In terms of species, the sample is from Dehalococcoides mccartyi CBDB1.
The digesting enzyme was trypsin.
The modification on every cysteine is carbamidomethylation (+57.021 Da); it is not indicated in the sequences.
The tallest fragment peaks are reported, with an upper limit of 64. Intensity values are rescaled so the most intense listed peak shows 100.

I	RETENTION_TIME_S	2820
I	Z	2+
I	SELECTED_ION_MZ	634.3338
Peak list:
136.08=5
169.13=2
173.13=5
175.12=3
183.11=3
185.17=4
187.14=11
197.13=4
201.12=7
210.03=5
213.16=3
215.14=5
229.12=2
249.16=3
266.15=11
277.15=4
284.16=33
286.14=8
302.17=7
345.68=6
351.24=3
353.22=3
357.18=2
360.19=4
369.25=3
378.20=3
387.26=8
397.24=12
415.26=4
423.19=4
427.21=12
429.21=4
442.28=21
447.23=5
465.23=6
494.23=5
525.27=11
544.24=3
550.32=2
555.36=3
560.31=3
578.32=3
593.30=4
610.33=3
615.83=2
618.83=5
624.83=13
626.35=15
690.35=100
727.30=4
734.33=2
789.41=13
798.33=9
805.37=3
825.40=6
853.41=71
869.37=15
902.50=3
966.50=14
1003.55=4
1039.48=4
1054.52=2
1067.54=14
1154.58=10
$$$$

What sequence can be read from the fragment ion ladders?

The precursor ion at m/z 634.3338 carries charge 2+, so its neutral mass is 1266.653 Da.

y series read C-terminus first; origin at water plus a proton (19.018):
y ion 423.19: +404.17 = a gap (residues unknown)
y ion 494.23: +71.04 = A
y ion 593.30: +99.07 = V
y ion 690.35: +97.05 = P
y ion 853.41: +163.06 = Y
y ion 966.50: +113.09 = L/I
y ion 1067.54: +101.04 = T
y ion 1154.58: +87.04 = S
From the final y ion to the whole peptide (MH+): 113.08 = L/I

b series, read from the N-terminus, beginning at a proton (1.007):
b2 201.12: +200.11 = a gap, perhaps L/I + S, or T + V
b3 302.17: +101.05 = T
b4 415.26: +113.09 = L/I
b5 578.32: +163.06 = Y

That gives LSTLYPVA[404.17]; these steps do not settle the rest. Mass does not tell L from I, so L stands for either.

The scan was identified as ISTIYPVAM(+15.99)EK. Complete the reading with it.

404.17: M(+15.99)EK, 404.173 by calculation
Calculated mass 1266.653 Da; observed 1266.653 Da.

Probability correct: 0.99
Ions assigned: 423.19 y3, 494.23 y4, 593.30 y5, 690.35 y6, 345.68 y6^2, 853.41 y7, 427.21 y7^2, 966.50 y8, 1067.54 y9, 1154.58 y10, 201.12 b2, 302.17 b3, 415.26 b4, 578.32 b5, 626.35 y6-CH4SO, 789.41 y7-CH4SO, 902.50 y8-CH4SO, 1003.55 y9-CH4SO, 525.27 y9-H2O^2, 183.11 b2-H2O, 284.16 b3-H2O, 397.24 b4-H2O, 560.31 b5-H2O, 173.13 a2, 387.26 a4, 550.32 a5, 169.13 internal-PV-CO, 187.14 internal-TI-CO, 197.13 internal-PV, 215.14 internal-TI, 249.16 internal-IY-CO, 277.15 internal-IY, 360.19 internal-YPV, 378.20 internal-TIY, 465.23 internal-STIY, 544.24 internal-PVAM(+15.99)E, 136.08 imm Y